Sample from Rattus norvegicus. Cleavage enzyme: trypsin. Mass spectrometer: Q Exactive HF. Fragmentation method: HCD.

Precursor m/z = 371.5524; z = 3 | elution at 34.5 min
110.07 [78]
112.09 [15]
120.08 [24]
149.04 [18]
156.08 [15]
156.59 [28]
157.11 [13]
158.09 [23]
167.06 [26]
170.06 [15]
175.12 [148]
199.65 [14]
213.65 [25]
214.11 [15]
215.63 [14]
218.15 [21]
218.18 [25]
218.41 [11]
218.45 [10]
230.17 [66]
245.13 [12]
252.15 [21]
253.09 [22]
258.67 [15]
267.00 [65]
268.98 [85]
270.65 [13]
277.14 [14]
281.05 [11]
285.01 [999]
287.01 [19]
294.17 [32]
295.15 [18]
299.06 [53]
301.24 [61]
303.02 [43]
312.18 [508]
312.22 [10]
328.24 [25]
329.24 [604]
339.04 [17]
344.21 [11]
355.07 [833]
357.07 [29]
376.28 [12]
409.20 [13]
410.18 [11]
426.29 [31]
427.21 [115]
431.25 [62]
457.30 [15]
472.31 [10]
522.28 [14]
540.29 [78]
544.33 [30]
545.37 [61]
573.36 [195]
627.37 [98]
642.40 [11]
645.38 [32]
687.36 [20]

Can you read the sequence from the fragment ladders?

The precursor sits at m/z 371.5524 with charge 3+, so the neutral mass is 1111.635 Da.

y series, C-terminal residue first, counted from water plus a proton (19.018):
y1 175.12: +156.10 = R
y2 312.18: +137.06 = H
y3 427.21: +115.03 = D
y4 540.29: +113.08 = L/I
y5 687.36: +147.07 = F
Subtract the last y ion from the whole peptide (MH+): 425.28 = a gap that fits P + V, after taking off the terminal +229.16 (order open)

b series, N-terminal end first, starting from the mass of a proton (1.007):
b1 329.24: +328.23 = V with the terminal +229.16
b2 426.29: +97.05 = P
b3 573.36: +147.07 = F

The matched peptide reads (+229.16)-VPFLDHR and has a calculated mass of 1111.634 Da. The mass differences alone cannot distinguish L from I.

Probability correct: 99%
Identified fragments: 175.12: y1, 312.18: y2, 156.59: y2^2, 427.21: y3, 214.11: y3^2, 540.29: y4, 270.65: y4^2, 687.36: y5, 329.24: b1, 426.29: b2, 573.36: b3, 157.11: y1-18, 158.09: y1-17, 294.17: y2-18, 295.15: y2-17, 409.20: y3-18, 410.18: y3-17, 522.28: y4-18, 301.24: a1, 545.37: a3, 245.13: internal-PF, 253.09: internal-DH, 110.07: Imm-H, 112.09: Imm-R-17, 120.08: Imm-F, 230.17: whole tag